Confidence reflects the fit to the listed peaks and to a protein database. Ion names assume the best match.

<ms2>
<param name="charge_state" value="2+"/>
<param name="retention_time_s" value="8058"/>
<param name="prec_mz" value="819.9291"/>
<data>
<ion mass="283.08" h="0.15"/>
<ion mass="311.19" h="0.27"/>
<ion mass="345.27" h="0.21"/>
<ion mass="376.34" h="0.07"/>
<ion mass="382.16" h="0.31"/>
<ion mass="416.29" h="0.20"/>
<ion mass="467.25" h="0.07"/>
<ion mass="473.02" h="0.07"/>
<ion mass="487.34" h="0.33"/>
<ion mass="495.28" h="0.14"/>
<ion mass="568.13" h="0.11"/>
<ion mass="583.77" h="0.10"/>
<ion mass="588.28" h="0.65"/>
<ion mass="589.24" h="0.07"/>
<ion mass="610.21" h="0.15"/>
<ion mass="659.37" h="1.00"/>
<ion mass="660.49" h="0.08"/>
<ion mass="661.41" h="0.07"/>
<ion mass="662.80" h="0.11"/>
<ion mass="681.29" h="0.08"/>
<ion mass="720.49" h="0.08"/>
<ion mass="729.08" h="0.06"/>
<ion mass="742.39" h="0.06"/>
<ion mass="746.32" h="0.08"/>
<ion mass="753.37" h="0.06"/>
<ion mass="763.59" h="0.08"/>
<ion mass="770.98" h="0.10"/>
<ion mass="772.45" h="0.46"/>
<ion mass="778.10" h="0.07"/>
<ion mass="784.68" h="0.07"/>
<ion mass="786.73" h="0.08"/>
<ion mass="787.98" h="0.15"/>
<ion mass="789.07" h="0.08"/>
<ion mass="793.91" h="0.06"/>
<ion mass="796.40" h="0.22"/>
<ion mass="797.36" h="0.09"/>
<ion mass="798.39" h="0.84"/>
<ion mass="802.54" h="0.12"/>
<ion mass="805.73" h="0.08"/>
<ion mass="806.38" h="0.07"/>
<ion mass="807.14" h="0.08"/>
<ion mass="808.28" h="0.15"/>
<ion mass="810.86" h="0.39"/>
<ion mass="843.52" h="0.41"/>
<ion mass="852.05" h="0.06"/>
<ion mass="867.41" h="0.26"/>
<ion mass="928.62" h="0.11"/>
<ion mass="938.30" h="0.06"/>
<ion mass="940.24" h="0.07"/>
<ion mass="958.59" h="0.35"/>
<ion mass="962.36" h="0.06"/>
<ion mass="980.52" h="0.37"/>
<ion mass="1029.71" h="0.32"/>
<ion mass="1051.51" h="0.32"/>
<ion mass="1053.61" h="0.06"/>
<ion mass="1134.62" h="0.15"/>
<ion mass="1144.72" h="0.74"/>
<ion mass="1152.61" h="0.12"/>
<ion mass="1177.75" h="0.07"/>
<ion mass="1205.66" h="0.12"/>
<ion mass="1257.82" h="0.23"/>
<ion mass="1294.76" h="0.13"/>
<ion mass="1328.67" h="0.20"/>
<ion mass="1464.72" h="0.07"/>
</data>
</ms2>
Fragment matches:
mz,ion
283.08,a2
311.19,b2
345.27,y3
382.16,b3
416.29,y4
467.25,a4
487.34,y5
495.28,b4
588.28,y6
589.24,y6 M+1
610.21,b5
659.37,y7
660.49,y7 M+1
681.29,b6
772.45,y8
796.40,b7
797.36,b7 M+1
810.86,precursor-H2O(2+)
843.52,y9
867.41,b8
958.59,y10
962.36,b9-H2O
980.52,b9
1029.71,y11
1051.51,b10
1134.62,b11-H2O
1144.72,y12
1152.61,b11
1205.66,b12-H2O
1257.82,y13
1294.76,b13
1328.67,y14
1464.72,b15
ID: FYAIDADAIATAAGLR (confident, 99%)
Chemical formula: C74H115N19O23 | Theoretical neutral mass: 1637.8413 Da | Share of listed intensity explained: 72% | Bond coverage: 13 of 15 | From protein: Pyruvate:ferredoxin oxidoreductase (PAPYR_12211, A0ABQ8U3W5) | Species: Paratrimastix pyriformis | Measured neutral mass: 1637.844 Da | Residues the ladder does not order: F1-Y2, G14-L15

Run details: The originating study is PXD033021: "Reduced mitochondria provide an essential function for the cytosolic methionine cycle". organism=Paratrimastix pyriformis. Sample conditions: material: cells; tmt channels: differential centrifugation subcellular fractions (LOPIT). The proteins had been digested by trypsin. For these measurements the instrument was Orbitrap Fusion and fragmentation was done by CID. Low-resolution MS/MS; allow 0.5 m/z on fragment masses.